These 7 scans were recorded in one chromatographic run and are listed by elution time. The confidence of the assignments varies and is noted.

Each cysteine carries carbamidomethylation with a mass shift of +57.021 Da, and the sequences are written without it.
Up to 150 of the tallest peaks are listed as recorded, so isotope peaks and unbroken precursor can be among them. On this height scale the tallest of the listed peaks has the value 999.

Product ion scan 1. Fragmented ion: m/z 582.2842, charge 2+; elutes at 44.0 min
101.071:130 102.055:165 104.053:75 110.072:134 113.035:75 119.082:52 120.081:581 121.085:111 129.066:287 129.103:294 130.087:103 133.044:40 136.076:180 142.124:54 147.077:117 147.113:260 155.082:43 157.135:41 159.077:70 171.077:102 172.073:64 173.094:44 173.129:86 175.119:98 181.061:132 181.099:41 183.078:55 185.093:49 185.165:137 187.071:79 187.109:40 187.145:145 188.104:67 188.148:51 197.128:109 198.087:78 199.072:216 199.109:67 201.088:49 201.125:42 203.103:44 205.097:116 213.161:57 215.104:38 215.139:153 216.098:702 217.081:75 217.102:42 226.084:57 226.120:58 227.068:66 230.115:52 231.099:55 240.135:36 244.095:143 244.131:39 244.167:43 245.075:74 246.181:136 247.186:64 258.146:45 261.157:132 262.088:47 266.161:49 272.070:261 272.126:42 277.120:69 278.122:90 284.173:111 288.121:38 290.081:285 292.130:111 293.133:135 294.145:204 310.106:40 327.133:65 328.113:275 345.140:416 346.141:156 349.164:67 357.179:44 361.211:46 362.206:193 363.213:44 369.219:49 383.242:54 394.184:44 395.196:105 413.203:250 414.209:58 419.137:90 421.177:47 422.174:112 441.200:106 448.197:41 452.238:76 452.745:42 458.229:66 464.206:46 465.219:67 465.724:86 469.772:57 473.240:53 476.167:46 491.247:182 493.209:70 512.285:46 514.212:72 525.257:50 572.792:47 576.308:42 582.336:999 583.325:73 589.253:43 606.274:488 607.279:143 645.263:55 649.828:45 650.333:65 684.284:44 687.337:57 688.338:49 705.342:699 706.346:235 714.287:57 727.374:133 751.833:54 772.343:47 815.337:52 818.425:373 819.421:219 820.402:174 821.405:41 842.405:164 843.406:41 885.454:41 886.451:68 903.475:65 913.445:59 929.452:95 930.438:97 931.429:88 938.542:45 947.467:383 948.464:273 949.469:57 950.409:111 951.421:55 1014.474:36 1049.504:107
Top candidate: TNELVDETNK isolated at M+1 0.99
Mods: none
Protein: Eukaryotic translation initiation factor 2D (EIF2D, A0A8V1A2B9)
Measured neutral mass: 1162.554 Da (M+1 peak)
Peak annotations:
- imm E, 102.055
- y1-H2O, 129.103
- y1-NH3, 130.087
- y1, 147.113
- a2, 188.104
- b2-H2O, 198.087
- b2-NH3, 199.072
- b2, 216.098
- b2 isotope, 217.102
- y2-NH3, 244.131
- y2, 261.157
- b3-H2O, 327.133
- b3-NH3, 328.113
- b3, 345.140
- b3 isotope, 346.141
- int. NEL, 357.179
- y3, 362.206
- y3 isotope, 363.213
- b4-NH3, 441.200
- b4, 458.229
- y8-NH3²⁺, 465.724
- y4-H2O, 473.240
- y4, 491.247
- y5-NH3, 589.253
- y5, 606.274
- y5 isotope, 607.279
- y6-H2O, 687.337
- y6-H2O isotope, 688.338
- y6, 705.342
- y6 isotope, 706.346
- y7, 818.425
- y7 isotope, 819.421
- y8-H2O, 929.452
- y8-NH3, 930.438
- y8, 947.467
- y8 isotope, 948.464
- y8 2nd isotope, 949.469

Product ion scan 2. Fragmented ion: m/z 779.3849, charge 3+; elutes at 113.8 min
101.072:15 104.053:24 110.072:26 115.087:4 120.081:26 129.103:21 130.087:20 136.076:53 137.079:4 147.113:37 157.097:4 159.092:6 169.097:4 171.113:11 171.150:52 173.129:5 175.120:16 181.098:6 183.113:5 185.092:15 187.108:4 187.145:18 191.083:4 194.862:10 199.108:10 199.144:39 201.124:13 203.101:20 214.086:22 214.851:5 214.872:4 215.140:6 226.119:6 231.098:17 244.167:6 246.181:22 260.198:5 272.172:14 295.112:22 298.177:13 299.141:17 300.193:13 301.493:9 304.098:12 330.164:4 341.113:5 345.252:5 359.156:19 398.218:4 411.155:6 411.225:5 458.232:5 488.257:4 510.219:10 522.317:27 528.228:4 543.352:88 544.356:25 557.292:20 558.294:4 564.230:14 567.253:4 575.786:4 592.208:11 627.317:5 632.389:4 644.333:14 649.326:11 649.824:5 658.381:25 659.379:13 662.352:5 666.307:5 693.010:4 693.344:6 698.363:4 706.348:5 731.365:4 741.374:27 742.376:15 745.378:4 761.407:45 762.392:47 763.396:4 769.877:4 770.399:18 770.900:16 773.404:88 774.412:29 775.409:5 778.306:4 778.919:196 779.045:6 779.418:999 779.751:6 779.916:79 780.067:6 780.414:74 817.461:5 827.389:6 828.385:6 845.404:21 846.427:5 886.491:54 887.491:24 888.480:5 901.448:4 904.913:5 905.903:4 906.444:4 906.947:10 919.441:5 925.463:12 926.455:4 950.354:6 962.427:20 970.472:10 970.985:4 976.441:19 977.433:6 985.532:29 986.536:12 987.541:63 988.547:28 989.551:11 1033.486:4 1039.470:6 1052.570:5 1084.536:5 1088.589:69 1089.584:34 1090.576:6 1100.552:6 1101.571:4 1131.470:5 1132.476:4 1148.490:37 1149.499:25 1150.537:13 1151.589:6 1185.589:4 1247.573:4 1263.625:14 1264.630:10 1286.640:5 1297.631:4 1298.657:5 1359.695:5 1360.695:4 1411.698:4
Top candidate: VVTEQSSNMGDVTTLDDPTVVK isolated at M+1 0.99
Mods: none
Protein: Acetyl-coenzyme A synthetase (ACSS1A, F1NLR1)
Measured neutral mass: 2335.133 Da (M+1 peak)
Peak annotations:
- imm Q, 101.072
- imm M, 104.053
- y1-H2O, 129.103
- y1-NH3, 130.087
- y1, 147.113
- int. PT-CO, 171.113
- a2, 171.150
- y3²⁺, 173.129
- int. PT-H2O, 181.098
- int. VT-H2O, 183.113
- int. TT-H2O, 185.092
- int. PT, 199.108
- b2, 199.144
- int. VT, 201.124
- int. TT, 203.101
- y4-NH3²⁺, 215.140
- int. TE, 231.098
- y2, 246.181
- int. PTV, 298.177
- b3, 300.193
- int. MGD, 304.098
- int. VTE, 330.164
- y3, 345.252
- int. TEQ, 359.156
- b4-H2O, 411.225
- y5, 543.352
- y5 isotope, 544.356
- b5, 557.292
- b5 isotope, 558.294
- b6, 644.333
- y6, 658.381
- y6 isotope, 659.379
- b7, 731.365
- y7, 773.404
- y7 isotope, 774.412
- y7 2nd isotope, 775.409
- b8-H2O, 827.389
- b8-NH3, 828.385
- b8, 845.404
- y16²⁺, 846.427
- y8, 886.491
- y8 isotope, 887.491
- b9, 976.441
- y9, 987.541
- y9 isotope, 988.547
- y9 2nd isotope, 989.551
- y10, 1088.589
- y10 isotope, 1089.584
- b11-NH3, 1131.470
- b11-NH3 isotope, 1132.476
- b11, 1148.490
- b11 isotope, 1149.499
- b12, 1247.573
- y13, 1359.695
- y13 isotope, 1360.695

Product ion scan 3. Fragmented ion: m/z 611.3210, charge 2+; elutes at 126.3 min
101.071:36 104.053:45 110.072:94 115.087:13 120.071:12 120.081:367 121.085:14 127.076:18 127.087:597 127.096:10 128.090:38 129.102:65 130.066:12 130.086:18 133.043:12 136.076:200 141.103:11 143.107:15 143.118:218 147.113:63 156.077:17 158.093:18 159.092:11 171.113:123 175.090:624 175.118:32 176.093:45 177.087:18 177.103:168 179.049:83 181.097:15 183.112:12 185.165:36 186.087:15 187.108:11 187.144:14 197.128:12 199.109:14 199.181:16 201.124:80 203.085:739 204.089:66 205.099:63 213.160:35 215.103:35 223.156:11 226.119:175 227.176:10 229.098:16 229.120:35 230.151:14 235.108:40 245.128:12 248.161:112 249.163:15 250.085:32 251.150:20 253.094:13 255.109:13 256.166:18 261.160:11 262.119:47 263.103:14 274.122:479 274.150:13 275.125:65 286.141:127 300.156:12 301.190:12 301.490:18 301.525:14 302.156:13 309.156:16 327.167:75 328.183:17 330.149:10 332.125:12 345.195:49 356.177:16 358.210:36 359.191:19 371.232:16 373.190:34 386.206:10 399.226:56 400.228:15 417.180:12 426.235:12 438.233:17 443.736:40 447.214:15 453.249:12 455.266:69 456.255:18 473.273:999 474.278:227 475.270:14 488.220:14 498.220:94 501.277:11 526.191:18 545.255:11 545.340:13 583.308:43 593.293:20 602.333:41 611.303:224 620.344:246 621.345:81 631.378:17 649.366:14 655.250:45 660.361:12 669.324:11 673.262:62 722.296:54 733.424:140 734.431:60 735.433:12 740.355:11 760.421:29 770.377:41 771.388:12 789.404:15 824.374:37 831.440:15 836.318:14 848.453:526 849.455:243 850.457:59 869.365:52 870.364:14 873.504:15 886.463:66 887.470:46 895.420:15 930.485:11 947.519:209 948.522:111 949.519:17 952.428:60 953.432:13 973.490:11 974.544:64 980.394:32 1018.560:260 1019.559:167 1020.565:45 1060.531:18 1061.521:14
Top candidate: AMAVDLFPQTK isolated at M+1 0.99
Mods: none
Protein: tRNA (uracil(54)-C(5))-methyltransferase (TRMT2A, A0A8V0ZM48)
Measured neutral mass: 1220.627 Da (M+1 peak)
Peak annotations:
- imm Q, 101.071
- imm M, 104.053
- imm F, 120.081
- imm F isotope, 121.085
- y1-H2O, 129.102
- y1-NH3, 130.086
- int. AV-CO, 143.118
- y1, 147.113
- int. AV, 171.113
- a2, 175.090
- a2 isotope, 176.093
- int. VD-CO, 187.108
- int. DL-CO, 201.124
- b2, 203.085
- b2 isotope, 204.089
- int. VD, 215.103
- int. PQ, 226.119
- int. DL, 229.120
- y2-H2O, 230.151
- int. FP, 245.128
- y2, 248.161
- y2 isotope, 249.163
- int. LF, 261.160
- b3, 274.122
- b3 isotope, 275.125
- int. AVD, 286.141
- int. MAV, 302.156
- int. PQT-H2O, 309.156
- int. PQT, 327.167
- a4, 345.195
- y3-H2O, 358.210
- y3-NH3, 359.191
- b4, 373.190
- int. AVDL, 399.226
- int. AVDL isotope, 400.228
- int. MAVD, 417.180
- y4-H2O, 455.266
- y4, 473.273
- y4 isotope, 474.278
- b5, 488.220
- y5-H2O, 602.333
- y5, 620.344
- y5 isotope, 621.345
- y6, 733.424
- y6 isotope, 734.431
- y6 2nd isotope, 735.433
- y7, 848.453
- y7 isotope, 849.455
- y7 2nd isotope, 850.457
- y8, 947.519
- y8 isotope, 948.522
- y8 2nd isotope, 949.519
- b9, 973.490
- y9, 1018.560
- y9 isotope, 1019.559
- y9 2nd isotope, 1020.565

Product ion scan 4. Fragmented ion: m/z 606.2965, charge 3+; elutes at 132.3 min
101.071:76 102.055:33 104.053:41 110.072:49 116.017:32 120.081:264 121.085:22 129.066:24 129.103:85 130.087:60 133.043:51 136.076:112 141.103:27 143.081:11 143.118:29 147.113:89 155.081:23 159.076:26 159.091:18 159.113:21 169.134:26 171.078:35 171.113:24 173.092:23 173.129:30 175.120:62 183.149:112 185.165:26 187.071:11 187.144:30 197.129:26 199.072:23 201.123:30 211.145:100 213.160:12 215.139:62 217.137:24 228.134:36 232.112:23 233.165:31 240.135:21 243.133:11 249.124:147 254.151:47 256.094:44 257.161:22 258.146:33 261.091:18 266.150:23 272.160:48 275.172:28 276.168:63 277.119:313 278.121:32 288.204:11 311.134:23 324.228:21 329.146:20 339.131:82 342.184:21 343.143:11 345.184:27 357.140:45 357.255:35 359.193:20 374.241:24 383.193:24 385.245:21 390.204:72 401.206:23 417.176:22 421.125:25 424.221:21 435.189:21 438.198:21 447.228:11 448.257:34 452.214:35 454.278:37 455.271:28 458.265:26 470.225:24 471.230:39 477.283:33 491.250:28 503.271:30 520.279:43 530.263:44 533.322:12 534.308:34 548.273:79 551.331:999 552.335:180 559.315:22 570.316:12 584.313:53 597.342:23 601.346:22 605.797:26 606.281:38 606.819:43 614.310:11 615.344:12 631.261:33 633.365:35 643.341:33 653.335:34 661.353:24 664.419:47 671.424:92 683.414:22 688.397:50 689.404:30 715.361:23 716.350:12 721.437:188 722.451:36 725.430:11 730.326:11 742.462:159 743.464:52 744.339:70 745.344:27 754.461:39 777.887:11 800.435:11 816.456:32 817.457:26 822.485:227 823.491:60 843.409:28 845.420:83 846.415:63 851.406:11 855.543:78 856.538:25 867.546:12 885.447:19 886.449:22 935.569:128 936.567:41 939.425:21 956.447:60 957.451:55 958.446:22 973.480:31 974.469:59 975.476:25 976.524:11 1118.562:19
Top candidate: LPLMECVQ(-nh3)MTQEVQK 0.25; LPLMECVQMTQ(-nh3)EVQK 0.15
The peaks do not settle the modification site.
Measured neutral mass: 1815.868 Da
Peak annotations for the leading candidate:
- imm Q, 101.071
- imm E, 102.055
- imm M, 104.053
- y1-H2O, 129.103
- y1-NH3, 130.087
- imm C(cam), 133.043
- y1, 147.113
- a2, 183.149
- b2, 211.145
- y2-H2O, 257.161
- y2-NH3, 258.146
- y2, 275.172
- b3, 324.228
- y3, 374.241
- b4, 455.271
- b5, 584.313
- y5-NH3, 614.310
- y6-NH3, 715.361
- a6, 716.350
- b6, 744.339
- b6 isotope, 745.344
- b7, 843.409
- y7-H2O, 845.420
- y8-H2O, 956.447
- y8-H2O isotope, 957.451
- y8-H2O 2nd isotope, 958.446
- y8, 974.469
- y8 isotope, 975.476

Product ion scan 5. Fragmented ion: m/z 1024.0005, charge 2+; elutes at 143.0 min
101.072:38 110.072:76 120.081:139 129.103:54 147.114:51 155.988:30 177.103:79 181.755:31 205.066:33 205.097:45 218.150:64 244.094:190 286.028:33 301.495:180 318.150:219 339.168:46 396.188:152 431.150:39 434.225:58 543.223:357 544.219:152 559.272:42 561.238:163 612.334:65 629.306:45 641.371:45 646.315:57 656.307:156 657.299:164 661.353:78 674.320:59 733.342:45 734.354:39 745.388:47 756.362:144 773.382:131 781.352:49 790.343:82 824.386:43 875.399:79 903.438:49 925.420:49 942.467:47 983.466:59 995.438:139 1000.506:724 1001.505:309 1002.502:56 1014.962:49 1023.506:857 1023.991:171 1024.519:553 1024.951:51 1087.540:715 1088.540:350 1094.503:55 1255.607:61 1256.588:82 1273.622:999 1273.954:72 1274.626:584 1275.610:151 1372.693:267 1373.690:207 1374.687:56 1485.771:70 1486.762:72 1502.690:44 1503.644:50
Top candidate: ENLGM(ox)LVWSPNQNLSEAK isolated at M+1 0.99
Mods: oxidation on M5
Protein: REST corepressor 1 (RCOR1, A0A8V0YYD9)
Measured neutral mass: 2045.986 Da (M+1 peak)
Peak annotations:
- imm Q, 101.072
- y1-H2O, 129.103
- y1, 147.114
- int. GM(ox), 205.066
- y2, 218.150
- b2, 244.094
- int. LGM(ox), 318.150
- b3-H2O, 339.168
- b4-H2O, 396.188
- y4, 434.225
- b5-H2O, 543.223
- b5, 561.238
- b6-H2O, 656.307
- b6-NH3, 657.299
- y6, 661.353
- b6, 674.320
- a7, 745.388
- b7-NH3, 756.362
- b7, 773.382
- y9, 1000.506
- y9 isotope, 1001.505
- y9 2nd isotope, 1002.502
- precursor²⁺, 1023.506
- y10, 1087.540
- y10 isotope, 1088.540
- y11-H2O, 1255.607
- y11-NH3, 1256.588
- y11, 1273.622
- y11 isotope, 1274.626
- y12, 1372.693
- y12 isotope, 1373.690
- y12 2nd isotope, 1374.687
- y13, 1485.771
- y13 isotope, 1486.762

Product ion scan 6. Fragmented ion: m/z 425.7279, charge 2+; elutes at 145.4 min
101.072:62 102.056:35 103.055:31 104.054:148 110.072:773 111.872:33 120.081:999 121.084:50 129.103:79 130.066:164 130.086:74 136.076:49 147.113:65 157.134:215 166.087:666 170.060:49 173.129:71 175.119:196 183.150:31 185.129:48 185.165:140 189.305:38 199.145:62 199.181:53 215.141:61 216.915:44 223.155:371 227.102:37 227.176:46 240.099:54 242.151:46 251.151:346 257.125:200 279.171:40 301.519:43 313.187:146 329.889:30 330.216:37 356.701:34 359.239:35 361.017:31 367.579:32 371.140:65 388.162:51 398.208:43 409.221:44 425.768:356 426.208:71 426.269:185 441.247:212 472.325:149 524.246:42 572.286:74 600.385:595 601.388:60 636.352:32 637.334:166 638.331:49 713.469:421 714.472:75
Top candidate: AIQQMLF 0.85
Mods: none
Measured neutral mass: 849.441 Da
Peak annotations:
- imm Q, 101.072
- imm M, 104.054
- imm F, 120.081
- imm F isotope, 121.084
- a2, 157.134
- y1, 166.087
- b2, 185.129
- y2, 279.171
- b3, 313.187
- b4, 441.247
- b5, 572.286

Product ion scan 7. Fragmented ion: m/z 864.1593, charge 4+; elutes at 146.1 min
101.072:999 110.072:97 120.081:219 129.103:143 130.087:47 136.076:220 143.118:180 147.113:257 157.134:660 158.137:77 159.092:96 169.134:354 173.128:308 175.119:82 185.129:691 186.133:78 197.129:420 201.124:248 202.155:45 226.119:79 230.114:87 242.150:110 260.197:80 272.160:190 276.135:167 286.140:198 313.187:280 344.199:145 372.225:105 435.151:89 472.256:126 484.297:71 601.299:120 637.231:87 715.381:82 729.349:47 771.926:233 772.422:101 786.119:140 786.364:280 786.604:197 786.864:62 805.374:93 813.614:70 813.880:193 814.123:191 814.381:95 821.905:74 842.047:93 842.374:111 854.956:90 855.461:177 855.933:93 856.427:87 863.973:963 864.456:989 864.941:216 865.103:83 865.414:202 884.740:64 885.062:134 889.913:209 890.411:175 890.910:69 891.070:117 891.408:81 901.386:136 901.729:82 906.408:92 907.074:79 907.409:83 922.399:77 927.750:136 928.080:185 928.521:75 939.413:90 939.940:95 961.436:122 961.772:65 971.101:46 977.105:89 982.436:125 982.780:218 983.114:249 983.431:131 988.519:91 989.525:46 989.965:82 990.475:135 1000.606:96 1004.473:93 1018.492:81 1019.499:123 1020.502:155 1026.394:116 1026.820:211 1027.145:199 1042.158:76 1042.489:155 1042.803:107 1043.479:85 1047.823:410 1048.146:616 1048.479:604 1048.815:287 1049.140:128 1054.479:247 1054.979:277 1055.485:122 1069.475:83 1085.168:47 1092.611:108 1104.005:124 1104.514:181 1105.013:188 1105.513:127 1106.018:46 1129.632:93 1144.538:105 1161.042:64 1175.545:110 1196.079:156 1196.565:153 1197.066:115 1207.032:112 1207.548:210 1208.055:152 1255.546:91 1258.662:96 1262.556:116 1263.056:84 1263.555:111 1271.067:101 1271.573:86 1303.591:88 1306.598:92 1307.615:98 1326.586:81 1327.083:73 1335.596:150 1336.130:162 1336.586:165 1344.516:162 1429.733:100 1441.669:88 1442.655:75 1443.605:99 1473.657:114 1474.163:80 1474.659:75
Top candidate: ALQPVFQEQGM(ox)TETVHNW(diox)EDHGYLATYIK 0.35
Measured neutral mass: 3452.608 Da
Peak annotations:
- imm Q, 101.072
- imm H, 110.072
- imm F, 120.081
- y1-H2O, 129.103
- y1-NH3, 130.087
- imm Y, 136.076
- y1, 147.113
- a2, 157.134
- a2 isotope, 158.137
- imm W, 159.092
- b2, 185.129
- b2 isotope, 186.133
- y2, 260.197
- b3, 313.187
- int. PVF, 344.199
- int. QPVF, 472.256
- int. PVFQE, 601.299
- y14²⁺, 889.913
- y14²⁺ isotope, 890.411
- y14²⁺ 2nd isotope, 890.910
- y14²⁺ 3rd isotope, 891.408
- y8, 928.521
- y24³⁺, 982.436
- y16²⁺, 989.965
- y16²⁺ isotope, 990.475
- y26³⁺, 1047.823
- y17²⁺, 1054.479
- y17²⁺ isotope, 1054.979
- y17²⁺ 2nd isotope, 1055.485
- y20²⁺, 1207.032
- y21-NH3²⁺, 1262.556
- y21-NH3²⁺ isotope, 1263.056
- y21-NH3²⁺ 2nd isotope, 1263.555
- y21²⁺, 1271.067
- y21²⁺ isotope, 1271.573
- y22-CH4SO²⁺, 1303.591
- y22-H2O²⁺, 1326.586
- y22-H2O²⁺ isotope, 1327.083
- y22²⁺, 1335.596

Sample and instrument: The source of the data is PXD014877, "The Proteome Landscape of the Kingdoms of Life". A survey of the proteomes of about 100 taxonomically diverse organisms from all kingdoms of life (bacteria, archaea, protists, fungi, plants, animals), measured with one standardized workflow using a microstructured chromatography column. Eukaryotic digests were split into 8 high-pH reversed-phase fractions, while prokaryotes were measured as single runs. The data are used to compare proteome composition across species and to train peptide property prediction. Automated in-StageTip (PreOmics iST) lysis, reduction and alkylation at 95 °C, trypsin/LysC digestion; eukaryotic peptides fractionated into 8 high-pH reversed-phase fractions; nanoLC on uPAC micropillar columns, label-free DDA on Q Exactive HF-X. Recorded for this sample: organism: Gallus gallus; fraction: high-pH fraction 7. Proteins were proteolysed with trypsin. How were the ions fragmented? By HCD.